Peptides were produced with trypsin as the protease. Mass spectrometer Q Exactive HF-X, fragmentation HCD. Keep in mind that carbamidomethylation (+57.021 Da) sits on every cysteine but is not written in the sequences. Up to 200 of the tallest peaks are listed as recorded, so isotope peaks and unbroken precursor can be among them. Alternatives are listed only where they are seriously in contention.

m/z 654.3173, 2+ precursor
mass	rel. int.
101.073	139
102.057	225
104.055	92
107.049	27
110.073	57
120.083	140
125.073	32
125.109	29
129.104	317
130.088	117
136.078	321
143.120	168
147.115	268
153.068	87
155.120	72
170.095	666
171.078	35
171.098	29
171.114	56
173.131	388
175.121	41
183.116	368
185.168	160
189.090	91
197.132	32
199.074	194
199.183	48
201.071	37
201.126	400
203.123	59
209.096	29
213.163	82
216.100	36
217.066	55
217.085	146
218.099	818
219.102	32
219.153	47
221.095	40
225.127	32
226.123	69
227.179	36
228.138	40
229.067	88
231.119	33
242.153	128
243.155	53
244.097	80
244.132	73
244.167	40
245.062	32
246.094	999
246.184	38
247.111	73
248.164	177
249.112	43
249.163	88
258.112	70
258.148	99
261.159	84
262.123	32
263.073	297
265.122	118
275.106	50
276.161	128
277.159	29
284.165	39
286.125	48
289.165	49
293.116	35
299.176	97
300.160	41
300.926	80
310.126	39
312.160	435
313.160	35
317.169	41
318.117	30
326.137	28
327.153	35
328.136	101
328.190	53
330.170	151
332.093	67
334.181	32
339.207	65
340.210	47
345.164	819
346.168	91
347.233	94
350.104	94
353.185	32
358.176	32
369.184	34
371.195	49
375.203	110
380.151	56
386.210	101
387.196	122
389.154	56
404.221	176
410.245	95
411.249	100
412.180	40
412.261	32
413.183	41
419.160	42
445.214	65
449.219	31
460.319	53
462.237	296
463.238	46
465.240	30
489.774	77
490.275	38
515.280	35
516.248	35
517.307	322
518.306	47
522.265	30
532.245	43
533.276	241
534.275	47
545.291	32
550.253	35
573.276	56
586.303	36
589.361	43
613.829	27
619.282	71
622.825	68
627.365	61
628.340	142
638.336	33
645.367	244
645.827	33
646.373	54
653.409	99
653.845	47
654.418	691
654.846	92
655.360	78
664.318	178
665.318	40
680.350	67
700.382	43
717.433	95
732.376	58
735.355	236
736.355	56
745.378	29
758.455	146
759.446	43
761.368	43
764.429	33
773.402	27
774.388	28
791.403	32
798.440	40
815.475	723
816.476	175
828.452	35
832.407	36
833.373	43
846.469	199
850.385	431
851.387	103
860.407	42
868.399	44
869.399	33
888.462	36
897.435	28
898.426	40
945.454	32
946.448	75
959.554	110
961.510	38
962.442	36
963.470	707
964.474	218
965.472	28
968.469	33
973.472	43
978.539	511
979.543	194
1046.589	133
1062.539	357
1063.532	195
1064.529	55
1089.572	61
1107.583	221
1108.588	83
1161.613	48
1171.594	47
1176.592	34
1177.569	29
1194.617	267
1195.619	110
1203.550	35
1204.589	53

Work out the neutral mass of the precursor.
1306.620 Da, calculated as (m/z − 1.00728) × 2.

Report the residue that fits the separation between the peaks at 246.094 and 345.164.
That is a gap of 99.070, so it matches valine (V) (residue mass 99.068).

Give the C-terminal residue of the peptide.
Lysine (K).

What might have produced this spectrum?
NMVLDAMASNNK
Certainty: 99%

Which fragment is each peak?
246.094 -> b2, 345.164 -> b3, 218.099 -> a2, 963.470 -> y9, 850.385 -> y8, 1062.539 -> y10, 129.104 -> y1-H2O, 462.237 -> y4, 147.115 -> y1, 533.276 -> y5, 735.355 -> y7, 964.474 -> y9 M+1, 664.318 -> y6, 130.088 -> y1-NH3, 375.203 -> y3, 851.387 -> y8 M+1, 328.136 -> b3-NH3, 104.055 -> M immonium, 346.168 -> b3 M+1, 229.067 -> b2-NH3, 261.159 -> y2, 946.448 -> y9-NH3, 244.132 -> y2-NH3, 445.214 -> y4-NH3, 389.154 -> internal DAMA, 736.355 -> y7 M+1, 573.276 -> b5, 328.190 -> internal VLD, 534.275 -> y5 M+1, 463.238 -> y4 M+1, 300.160 -> internal LDA, 317.169 -> a3, 665.318 -> y6 M+1, 327.153 -> b3-H2O, 516.248 -> y5-NH3, 358.176 -> y3-NH3, 945.454 -> y9-H2O, 219.102 -> a2 M+1, 318.117 -> internal DAM, 965.472 -> y9 M+2
Probable co-eluting peptide: LSEYGLQLQEK, charge 2, m/z 654.35; its peaks: 201.126 -> b2, 276.161 -> y2, 330.170 -> b3, 404.221 -> y3, 517.307 -> y4, 645.367 -> y5, 758.455 -> y6, 791.403 -> b7, 815.475 -> y7, 978.539 -> y8, 1107.583 -> y9, 1194.617 -> y10